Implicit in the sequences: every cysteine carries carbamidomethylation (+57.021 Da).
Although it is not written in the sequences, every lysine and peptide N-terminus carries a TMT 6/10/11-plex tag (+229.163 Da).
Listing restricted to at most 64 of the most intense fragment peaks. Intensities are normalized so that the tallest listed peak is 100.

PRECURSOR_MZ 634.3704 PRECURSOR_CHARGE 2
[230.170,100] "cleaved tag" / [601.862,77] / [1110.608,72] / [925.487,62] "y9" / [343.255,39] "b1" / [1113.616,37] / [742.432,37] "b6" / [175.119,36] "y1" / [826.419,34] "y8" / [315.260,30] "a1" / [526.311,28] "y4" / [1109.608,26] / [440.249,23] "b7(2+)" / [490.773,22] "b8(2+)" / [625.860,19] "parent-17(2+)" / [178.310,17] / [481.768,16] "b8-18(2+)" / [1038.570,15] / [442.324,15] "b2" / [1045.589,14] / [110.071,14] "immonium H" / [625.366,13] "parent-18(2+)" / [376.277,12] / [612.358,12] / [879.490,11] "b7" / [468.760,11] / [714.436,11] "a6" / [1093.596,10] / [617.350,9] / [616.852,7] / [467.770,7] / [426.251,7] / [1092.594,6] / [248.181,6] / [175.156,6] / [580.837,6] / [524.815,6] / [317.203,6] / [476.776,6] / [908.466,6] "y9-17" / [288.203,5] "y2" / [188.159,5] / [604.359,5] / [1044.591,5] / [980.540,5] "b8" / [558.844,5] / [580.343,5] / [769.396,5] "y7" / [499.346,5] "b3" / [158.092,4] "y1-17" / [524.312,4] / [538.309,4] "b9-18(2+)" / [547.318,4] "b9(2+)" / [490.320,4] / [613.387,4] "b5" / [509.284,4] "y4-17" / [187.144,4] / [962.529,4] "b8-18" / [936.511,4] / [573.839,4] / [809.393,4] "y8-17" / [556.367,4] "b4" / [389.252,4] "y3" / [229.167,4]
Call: IVGGGEHTLR
Match confidence: confident, 99%
Modifications: only the fixed ones
Error: +1.2 ppm
Backbone bonds with an ion: 9 of 9
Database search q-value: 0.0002
Source protein: AP-4 complex subunit mu (AP4M, Q9SB50)
Residues: 375-384

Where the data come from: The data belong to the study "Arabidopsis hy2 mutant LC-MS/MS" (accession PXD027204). Species of origin: Arabidopsis thaliana. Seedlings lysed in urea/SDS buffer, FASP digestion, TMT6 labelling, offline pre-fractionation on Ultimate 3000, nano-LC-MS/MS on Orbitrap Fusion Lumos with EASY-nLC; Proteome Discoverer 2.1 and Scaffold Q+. Sample details: strain: Col-4; material: seedlings; genotype: wild type; medium: half-strength Murashige and Skoog, 1% sucrose, agar; fraction: 5. The protease used was trypsin. The fragmentation method was HCD, and the measurements were made on Orbitrap Fusion Lumos.